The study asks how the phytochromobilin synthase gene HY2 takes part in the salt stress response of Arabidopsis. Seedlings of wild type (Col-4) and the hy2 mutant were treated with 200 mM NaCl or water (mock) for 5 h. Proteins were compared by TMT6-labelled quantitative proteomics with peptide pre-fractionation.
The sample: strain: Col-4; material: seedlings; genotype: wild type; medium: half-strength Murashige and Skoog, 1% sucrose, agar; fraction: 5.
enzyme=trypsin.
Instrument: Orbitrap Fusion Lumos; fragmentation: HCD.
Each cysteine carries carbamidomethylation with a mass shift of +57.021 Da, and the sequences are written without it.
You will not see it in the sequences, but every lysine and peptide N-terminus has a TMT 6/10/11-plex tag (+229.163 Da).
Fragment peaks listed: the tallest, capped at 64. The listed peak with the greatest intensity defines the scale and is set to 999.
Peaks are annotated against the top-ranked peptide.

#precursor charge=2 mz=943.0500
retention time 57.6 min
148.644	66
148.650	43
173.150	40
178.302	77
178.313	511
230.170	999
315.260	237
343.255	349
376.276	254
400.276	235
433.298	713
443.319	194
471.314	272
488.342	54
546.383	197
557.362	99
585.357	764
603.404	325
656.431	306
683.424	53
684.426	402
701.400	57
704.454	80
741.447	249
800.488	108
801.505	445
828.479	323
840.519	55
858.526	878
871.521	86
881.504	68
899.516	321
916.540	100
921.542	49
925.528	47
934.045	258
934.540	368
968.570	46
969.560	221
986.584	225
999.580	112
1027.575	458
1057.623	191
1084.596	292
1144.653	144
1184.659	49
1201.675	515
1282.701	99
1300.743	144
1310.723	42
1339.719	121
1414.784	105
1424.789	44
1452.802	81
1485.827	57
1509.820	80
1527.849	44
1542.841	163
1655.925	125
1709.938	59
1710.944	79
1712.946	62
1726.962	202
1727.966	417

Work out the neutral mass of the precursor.
1884.085 Da, obtained as 2 × (m/z − 1.00728).

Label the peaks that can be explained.
376.28 -> y1, 433.30 -> y2, 546.38 -> y3, 603.40 -> y4, 704.45 -> y5, 801.51 -> y6, 858.53 -> y7, 986.58 -> y8, 1057.62 -> y9, 1144.65 -> y10, 1201.68 -> y11, 1300.74 -> y12, 1414.78 -> y13, 1485.83 -> y14, 1542.84 -> y15, 343.26 -> b1, 400.28 -> b2, 471.31 -> b3, 585.36 -> b4, 684.43 -> b5, 741.45 -> b6, 828.48 -> b7, 899.52 -> b8, 1027.58 -> b9, 1084.60 -> b10, 1282.70 -> b12, 1339.72 -> b13, 1452.80 -> b14, 1509.82 -> b15, 840.52 -> y7-H2O, 968.57 -> y8-H2O, 969.56 -> y8-NH3, 1184.66 -> y11-NH3, 881.50 -> b8-H2O, 315.26 -> a1, 443.32 -> a3, 557.36 -> a4, 656.43 -> a5, 800.49 -> a7, 871.52 -> a8, 999.58 -> a9, 934.05 -> parent-H2O²⁺, 934.54 -> parent-NH3²⁺, 230.17 -> cleaved tag

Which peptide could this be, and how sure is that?
LGANVGSAQGPTGLGK
ID confidence: almost certain

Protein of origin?
Photosystem II CP43 reaction center protein (psbC, P56778), residues 324 to 339.

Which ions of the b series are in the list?
b1, b2, b3, b4, b5, b6, b7, b8, b9, b10, b12, b13, b14 and b15.

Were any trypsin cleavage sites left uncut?
It has none.